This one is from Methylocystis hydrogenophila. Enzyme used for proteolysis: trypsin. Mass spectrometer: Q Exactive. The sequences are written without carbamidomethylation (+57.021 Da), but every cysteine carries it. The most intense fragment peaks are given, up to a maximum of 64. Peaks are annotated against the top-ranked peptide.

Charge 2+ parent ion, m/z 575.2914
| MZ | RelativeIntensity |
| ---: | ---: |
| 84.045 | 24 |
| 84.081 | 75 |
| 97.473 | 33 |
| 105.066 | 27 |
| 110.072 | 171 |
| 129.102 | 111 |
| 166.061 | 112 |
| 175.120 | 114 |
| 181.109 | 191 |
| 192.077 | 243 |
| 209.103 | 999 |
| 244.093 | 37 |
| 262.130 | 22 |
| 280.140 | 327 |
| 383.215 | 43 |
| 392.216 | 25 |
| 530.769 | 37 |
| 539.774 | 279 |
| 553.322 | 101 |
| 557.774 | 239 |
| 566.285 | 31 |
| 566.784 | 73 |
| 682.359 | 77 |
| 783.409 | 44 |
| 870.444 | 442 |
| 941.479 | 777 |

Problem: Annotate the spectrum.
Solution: 84.045 imm(E-H2O) | 110.072 imm(H) | 175.120 y1 | 181.109 a2 | 209.103 b2 | 262.130 b3-H2O | 280.140 b3 | 383.215 y3 | 530.769 y10-H2O^2+ | 539.774 y10^2+ | 553.322 y5 | 566.285 prec-H2O^2+ | 566.784 prec-NH3^2+ | 682.359 y6 | 783.409 y7 | 870.444 y8 | 941.479 y9

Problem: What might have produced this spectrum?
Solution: AHASTEGIAHR
Reliability: 99%